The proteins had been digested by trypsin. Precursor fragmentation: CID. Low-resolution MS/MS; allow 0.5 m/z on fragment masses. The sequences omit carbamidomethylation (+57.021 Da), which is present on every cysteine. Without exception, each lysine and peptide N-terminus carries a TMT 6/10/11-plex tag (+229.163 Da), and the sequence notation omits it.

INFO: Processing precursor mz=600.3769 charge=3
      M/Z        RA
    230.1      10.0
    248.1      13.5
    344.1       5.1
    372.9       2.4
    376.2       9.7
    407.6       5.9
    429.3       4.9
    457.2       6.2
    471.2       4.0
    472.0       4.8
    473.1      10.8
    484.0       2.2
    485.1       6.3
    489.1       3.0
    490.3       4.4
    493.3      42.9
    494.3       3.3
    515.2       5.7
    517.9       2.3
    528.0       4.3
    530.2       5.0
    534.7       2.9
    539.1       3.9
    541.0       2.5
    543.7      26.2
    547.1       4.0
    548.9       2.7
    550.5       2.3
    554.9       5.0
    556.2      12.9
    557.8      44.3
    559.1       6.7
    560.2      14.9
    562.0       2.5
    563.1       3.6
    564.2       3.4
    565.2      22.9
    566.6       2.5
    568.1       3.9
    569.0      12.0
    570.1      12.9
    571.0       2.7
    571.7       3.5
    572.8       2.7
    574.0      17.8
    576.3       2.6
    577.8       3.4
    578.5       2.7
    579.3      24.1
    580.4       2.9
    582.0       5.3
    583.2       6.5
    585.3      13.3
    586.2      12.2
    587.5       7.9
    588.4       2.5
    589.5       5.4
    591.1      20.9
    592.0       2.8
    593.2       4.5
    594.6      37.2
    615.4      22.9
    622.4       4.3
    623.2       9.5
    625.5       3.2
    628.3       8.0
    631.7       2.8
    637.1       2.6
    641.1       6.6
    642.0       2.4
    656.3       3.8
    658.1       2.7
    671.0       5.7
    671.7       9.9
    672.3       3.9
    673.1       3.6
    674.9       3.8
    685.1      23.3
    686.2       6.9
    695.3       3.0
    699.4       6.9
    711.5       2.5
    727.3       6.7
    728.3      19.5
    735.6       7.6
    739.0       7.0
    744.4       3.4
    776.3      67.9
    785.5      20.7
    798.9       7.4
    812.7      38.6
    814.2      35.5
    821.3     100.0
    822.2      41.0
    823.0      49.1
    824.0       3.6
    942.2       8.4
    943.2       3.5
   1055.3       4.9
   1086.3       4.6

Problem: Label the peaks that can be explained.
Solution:
- 344.1: b1
- 457.2: b2
- 493.3: y6 2+
- 556.2: b3
- 557.8: y7 2+
- 594.6: parent-H2O 3+
- 671.7: y9 2+
- 685.1: b4
- 686.2: b4 13C
- 728.3: y10 2+
- 744.4: y4
- 812.7: b10 2+
- 814.2: b5
- 942.2: b6
- 943.2: b6 13C
- 1055.3: b7

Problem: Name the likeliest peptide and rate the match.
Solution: NIVEEQLVLKR (firm)

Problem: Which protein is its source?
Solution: Complex I assembly factor ACAD9, mitochondrial (Acad9, Q8JZN5), residues 526 to 536.

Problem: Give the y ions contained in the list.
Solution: y4, y6, y7, y9 and y10.

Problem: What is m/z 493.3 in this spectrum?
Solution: Ion y6 2+ is the peak at m/z 493.3: the last 6 residues (QLVLKR), charge 2+.